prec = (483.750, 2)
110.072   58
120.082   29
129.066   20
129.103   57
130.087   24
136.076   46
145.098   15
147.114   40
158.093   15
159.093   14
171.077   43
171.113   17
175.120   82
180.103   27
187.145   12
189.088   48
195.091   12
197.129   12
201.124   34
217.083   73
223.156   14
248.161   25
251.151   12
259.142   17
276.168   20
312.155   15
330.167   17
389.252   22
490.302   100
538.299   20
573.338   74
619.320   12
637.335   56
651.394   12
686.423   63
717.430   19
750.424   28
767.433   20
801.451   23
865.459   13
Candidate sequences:
1. TDLM(+15.99)TITR | near certain
PTMs: oxidation on M4
Formula: C39H71N11O15S
Monoisotopic mass: 965.4852 Da
Matched intensity: 53%
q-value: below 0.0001
Explained peaks:
158.093: y1-17
175.120: y1
189.088: a2
217.083: b2
259.142: y2-17
276.168: y2
312.155: b3-18
330.167: b3
389.252: y3
490.302: y4
573.338: y5-64
619.320: y5-18
637.335: y5
686.423: y6-64
750.424: y6
801.451: y7-64

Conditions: The proteins were cleaved with trypsin. Peptide fragmentation: HCD.